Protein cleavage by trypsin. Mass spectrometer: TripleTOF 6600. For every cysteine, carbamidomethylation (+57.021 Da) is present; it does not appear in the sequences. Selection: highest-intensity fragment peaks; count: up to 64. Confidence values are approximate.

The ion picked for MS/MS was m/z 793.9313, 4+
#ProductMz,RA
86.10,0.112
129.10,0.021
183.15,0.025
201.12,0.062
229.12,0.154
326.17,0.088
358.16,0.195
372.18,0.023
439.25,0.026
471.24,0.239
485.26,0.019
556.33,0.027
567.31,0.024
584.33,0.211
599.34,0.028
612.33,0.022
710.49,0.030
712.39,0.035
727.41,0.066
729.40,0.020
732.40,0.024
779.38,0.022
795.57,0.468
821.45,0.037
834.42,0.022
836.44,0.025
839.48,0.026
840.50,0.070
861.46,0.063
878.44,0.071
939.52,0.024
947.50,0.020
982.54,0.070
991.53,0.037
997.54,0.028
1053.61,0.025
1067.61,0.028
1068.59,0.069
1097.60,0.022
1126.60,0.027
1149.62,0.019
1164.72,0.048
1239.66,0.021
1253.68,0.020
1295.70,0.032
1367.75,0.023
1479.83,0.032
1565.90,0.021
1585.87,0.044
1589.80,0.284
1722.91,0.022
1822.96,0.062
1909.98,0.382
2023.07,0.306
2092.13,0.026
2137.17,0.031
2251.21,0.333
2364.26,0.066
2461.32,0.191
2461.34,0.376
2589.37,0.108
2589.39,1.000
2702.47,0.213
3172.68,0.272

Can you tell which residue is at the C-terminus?
Alanine [A].

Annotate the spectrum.
m/z 839.48: y7
m/z 1053.61: y9
m/z 861.46: y15^2+
m/z 1822.96: y16
m/z 1909.98: y17
m/z 2023.07: y18
m/z 1068.59: y19^2+
m/z 2251.21: y20
m/z 2364.26: y21
m/z 2461.32: y22
m/z 2589.37: y24
m/z 229.12: b2
m/z 358.16: b3
m/z 471.24: b4
m/z 584.33: b5
m/z 712.39: b7
m/z 2702.47: b25
m/z 201.12: a2
m/z 556.33: a5
m/z 439.25: PIDI internal
m/z 485.26: EELI internal
m/z 86.10: immonium L/I

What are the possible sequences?
VEELIGAPIDIISTGPDRNETIVLRHPFA
Estimated confidence: near certain

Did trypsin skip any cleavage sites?
The number of missed sites is 2: after R18 and R25.

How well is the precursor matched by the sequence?
Theoretical m/z 793.9305; mass error +1.0 ppm.

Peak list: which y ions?
y7, y9, y15, y16, y17, y18, y19, y20, y21, y22 and y24.